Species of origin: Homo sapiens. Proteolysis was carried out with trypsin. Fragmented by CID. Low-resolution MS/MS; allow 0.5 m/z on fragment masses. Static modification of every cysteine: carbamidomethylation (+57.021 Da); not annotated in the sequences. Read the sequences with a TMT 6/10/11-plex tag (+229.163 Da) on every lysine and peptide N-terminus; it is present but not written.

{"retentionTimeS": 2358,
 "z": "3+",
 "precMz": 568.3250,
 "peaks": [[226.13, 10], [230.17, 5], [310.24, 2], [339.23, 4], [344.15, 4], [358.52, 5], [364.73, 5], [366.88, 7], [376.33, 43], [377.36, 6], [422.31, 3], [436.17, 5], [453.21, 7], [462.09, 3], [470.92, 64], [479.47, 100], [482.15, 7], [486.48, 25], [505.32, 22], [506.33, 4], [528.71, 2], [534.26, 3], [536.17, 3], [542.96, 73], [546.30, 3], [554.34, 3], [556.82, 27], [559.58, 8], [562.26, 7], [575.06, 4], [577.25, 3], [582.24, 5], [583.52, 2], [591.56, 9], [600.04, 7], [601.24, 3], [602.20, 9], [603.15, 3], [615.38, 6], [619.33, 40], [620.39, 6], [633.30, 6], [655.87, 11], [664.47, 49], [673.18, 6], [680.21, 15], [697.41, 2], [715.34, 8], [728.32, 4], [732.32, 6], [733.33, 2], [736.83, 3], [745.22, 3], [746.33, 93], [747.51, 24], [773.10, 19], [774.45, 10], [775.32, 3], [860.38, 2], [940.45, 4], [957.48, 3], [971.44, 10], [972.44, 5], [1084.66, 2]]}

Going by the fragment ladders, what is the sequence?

Charge 3+ and m/z 568.3250 put the neutral mass of the precursor at 1701.953 Da.

y series, read from the C-terminus, starting from water plus a proton (19.018):
y1 376.33: +357.31 = K(+229.16)
y2 505.32: +128.99 = E
y3 619.33: +114.01 = N
y4 732.32: +112.99 = L/I
y5 860.38: +128.06 = Q
y6 957.48: +97.10 = P
From the end of the y ladder to the whole peptide (MH+): 745.48 = a stretch that the mass alone does not identify

Start at 1.007 (a proton) and follow the b series from the N-terminus:
b1 344.15: +343.14 = N with the terminal +229.16
b3 546.30: +202.15 = possibly A + M, or D + S, or T + T
b4 633.30: +87.00 = S
b5 746.33: +113.03 = L/I
b7 971.44: +225.11 = possibly P + Q
b8 1084.66: +113.22 = L/I
From the last b ion up to MH+ less water: 600.29 = a stretch that the mass alone does not identify

What the steps support is N<gap 202.15>SLPQLNEK; they leave the rest open. Read L as L or I.

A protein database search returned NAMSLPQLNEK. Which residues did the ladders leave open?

Gap 202.15 -> AM (202.078)
Whole peptide: calculated 1701.949 Da, measured 1701.953.

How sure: secure, 99%
Peak annotations: 376.33 -> y1; 505.32 -> y2; 619.33 -> y3; 732.32 -> y4; 860.38 -> y5; 957.48 -> y6; 479.47 -> y6^2; 680.21 -> y10^2; 344.15 -> b1; 546.30 -> b3; 633.30 -> b4; 746.33 -> b5; 971.44 -> b7; 486.48 -> b7^2; 1084.66 -> b8; 542.96 -> b8^2; 664.47 -> b10^2; 602.20 -> y3-NH3; 615.38 -> b4-H2O; 377.36 -> y1 13C; 506.33 -> y2 13C; 603.15 -> y3-NH3 13C; 620.39 -> y3 13C; 733.33 -> y4 13C; 747.51 -> b5 13C; 972.44 -> b7 13C